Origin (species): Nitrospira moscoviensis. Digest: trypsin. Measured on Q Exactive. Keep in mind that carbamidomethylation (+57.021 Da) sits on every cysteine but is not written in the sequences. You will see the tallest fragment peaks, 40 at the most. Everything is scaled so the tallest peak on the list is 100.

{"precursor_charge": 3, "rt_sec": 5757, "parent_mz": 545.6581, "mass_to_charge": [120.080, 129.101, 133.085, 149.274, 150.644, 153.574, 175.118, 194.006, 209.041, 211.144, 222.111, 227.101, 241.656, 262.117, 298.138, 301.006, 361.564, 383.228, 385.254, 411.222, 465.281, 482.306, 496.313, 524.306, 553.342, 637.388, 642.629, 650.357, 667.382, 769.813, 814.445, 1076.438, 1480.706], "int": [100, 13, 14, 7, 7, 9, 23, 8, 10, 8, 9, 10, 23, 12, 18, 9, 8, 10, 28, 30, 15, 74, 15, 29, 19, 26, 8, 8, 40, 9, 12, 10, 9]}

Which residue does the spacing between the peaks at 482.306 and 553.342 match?
gap=71.036; residue=alanine (A); residue mass=71.037

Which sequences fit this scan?
1) IPEALILAFNAPPIR	firm

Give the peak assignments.
- immonium F, 120.08
- y1, 175.12
- b2, 211.14
- internal PE, 227.10
- y4²⁺, 241.66
- internal FN, 262.12
- internal PEA, 298.14
- a4, 383.23
- y3, 385.25
- b4, 411.22
- y4-NH3, 465.28
- y4, 482.31
- a5, 496.31
- b5, 524.31
- y5, 553.34
- b6, 637.39
- y6-NH3, 650.36
- y6, 667.38
- y7, 814.45